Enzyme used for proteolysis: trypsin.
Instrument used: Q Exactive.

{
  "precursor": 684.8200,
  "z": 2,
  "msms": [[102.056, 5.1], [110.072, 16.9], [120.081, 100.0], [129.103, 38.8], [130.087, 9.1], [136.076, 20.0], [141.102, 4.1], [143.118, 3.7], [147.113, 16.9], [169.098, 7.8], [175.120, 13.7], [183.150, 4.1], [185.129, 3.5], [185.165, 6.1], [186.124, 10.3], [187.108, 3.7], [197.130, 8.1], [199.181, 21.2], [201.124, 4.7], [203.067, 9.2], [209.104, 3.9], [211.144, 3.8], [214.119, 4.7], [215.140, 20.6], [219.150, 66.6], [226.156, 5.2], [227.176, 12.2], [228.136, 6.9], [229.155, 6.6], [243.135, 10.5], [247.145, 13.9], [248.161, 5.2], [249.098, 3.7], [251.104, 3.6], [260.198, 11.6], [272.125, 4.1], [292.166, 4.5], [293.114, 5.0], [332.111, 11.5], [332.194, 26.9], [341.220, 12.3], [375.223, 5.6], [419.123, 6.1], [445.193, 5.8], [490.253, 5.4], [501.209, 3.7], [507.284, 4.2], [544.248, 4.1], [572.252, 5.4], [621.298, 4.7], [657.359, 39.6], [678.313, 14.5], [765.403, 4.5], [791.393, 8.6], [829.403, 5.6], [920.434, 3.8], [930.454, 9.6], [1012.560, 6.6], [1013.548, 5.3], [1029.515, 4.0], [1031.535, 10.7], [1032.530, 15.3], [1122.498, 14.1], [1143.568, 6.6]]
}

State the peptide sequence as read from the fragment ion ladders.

Precursor m/z = 684.8200, charge = 2+, neutral mass = 1367.625 Da.

The y ladder begins at 19.018 (water plus a proton) and is read from the C-terminus:
y1 147.113: +128.095 = K
y2 260.198: +113.085 = L/I
y3 375.223: +115.025 = D
y4 490.253: +115.030 = D
y5 621.298: +131.045 = M
y6 678.313: +57.015 = G
y7 791.393: +113.080 = L/I
y8 920.434: +129.041 = E
y10 1122.498: +202.064 = a mass that would fit A + M, or D + S
Spacing between the final y ion and MH+: 246.13 = a mass that would fit F + V

From these steps alone: [246.13 Da][202.064 Da]ELGMDDLK. L stands for leucine or isoleucine, which have the same mass.

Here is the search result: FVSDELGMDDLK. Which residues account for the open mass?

246.13 Da is FV, whose residues add up to 246.137.
202.064 Da is SD, whose residues add up to 202.059.
Its calculated mass is 1367.628 Da, and the precursor gives 1367.625.

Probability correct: 99%
Ions assigned: 120.08 = imm(F); 219.15 = a2; 129.10 = y1-H2O; 147.11 = y1; 678.31 = y6; 1122.50 = y10; 247.15 = b2; 260.20 = y2; 332.11 = int SDE; 130.09 = y1-NH3; 791.39 = y7; 419.12 = int GMDD; 445.19 = int SDEL; 375.22 = y3; 490.25 = y4; 102.06 = imm(E); 621.30 = y5; 920.43 = y8